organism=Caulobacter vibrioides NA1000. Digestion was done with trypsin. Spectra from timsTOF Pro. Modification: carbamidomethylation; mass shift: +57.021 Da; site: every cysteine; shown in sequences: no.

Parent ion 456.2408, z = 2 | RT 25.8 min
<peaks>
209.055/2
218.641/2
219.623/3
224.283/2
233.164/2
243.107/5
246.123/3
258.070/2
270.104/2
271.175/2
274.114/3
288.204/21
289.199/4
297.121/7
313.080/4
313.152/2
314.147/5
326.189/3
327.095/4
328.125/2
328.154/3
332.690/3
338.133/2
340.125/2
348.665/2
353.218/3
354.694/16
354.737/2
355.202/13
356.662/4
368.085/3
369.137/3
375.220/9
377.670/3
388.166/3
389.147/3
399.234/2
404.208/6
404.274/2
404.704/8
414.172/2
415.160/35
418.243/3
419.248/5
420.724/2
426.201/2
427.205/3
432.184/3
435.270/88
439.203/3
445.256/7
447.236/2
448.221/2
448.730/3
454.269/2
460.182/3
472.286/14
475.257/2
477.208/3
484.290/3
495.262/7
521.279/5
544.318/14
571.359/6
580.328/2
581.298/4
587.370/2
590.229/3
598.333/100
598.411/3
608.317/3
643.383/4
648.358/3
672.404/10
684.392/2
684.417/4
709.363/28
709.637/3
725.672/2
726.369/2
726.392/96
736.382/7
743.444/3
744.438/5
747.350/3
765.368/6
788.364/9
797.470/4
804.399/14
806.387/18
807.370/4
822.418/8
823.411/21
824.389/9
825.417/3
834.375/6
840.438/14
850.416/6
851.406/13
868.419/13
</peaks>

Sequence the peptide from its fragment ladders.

For precursor m/z 456.2408 and charge 2+: neutral mass 910.467 Da.

From a start of water plus a proton (19.018), the y ions read from the C-terminal end:
y2 288.204: +269.186 = a gap that fits L/I + R (order open)
y3 435.270: +147.066 = F
y4 598.333: +163.063 = Y
y5 726.392: +128.059 = Q
y6 840.438: +114.046 = N
How far from the last y ion to MH+? 71.04 = A

b series read N-terminus first; origin at a proton (1.007):
b? 314.147: +313.140 = an unresolved gap
b? 477.208: +163.061 = Y
Beyond the last b ion, up to the whole peptide (MH+, less water): 416.26 = an unresolved gap

Combined: ANQYF(269.186 Da). These steps give only the mass of each gap.

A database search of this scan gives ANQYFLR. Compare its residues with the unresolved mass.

269.186: LR, 269.185 by calculation
Total: 910.466 Da calculated, 910.467 Da from the precursor.

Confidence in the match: 99%
Fragment annotation:
| m/z | ion |
|---|---|
| 243.107 | int NQ |
| 271.175 | y2-NH3 |
| 288.204 | y2 |
| 297.121 | b3-NH3 |
| 314.147 | b3 |
| 418.243 | y3-NH3 |
| 420.724 | y6(2+) |
| 435.270 | y3 |
| 447.236 | p-H2O(2+) |
| 460.182 | b4-NH3 |
| 477.208 | b4 |
| 580.328 | y4-H2O |
| 598.333 | y4 |
| 709.363 | y5-NH3 |
| 726.392 | y5 |
| 823.411 | y6-NH3 |
| 840.438 | y6 |